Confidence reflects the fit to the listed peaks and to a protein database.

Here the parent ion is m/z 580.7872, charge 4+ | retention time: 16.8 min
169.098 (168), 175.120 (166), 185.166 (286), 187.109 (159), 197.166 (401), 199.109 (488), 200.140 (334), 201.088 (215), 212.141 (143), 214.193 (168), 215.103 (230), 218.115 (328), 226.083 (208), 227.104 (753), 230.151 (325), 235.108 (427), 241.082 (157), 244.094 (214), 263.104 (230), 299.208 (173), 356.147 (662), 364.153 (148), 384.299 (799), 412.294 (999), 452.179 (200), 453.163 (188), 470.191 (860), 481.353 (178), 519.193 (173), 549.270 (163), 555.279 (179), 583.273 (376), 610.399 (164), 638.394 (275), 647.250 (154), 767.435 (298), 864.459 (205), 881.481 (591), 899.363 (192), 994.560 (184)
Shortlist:
1. KLGIPEENIVDFTKGDGC[Carbamidomethyl]QAQ picked at isotope +1	moderate, 80%
2. KLGIPEENIVDFTKGDGC[Carbamidomethyl]Q[Deamidated]AQ	very weak, 5%
Measured neutral mass: 2319.120 Da (M+1 peak)
Interpreted peaks, assuming the first: 218.115 y2, 299.208 b3, 412.294 b4, 638.394 b6, 767.435 b7, 881.481 b8, 994.560 b9, 201.088 y2-NH3, 864.459 b8-NH3, 214.193 a2, 384.299 a4, 610.399 a6, 356.147 int PEE, 364.153 int DFT, 470.191 int PEEN, 583.273 int PEENI

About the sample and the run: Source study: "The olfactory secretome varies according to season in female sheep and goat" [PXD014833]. Species in the dataset: Capra hircus and Ovis aries. Nasal mucus of female sheep and goats was sampled in the sexual activity and sexual rest seasons to test whether the olfactory secretome changes with season. Proteins were separated by 2D gel electrophoresis and the excised spots were identified by nano-LC-MS/MS. For digestion, trypsin was used. Instrument: Q Exactive.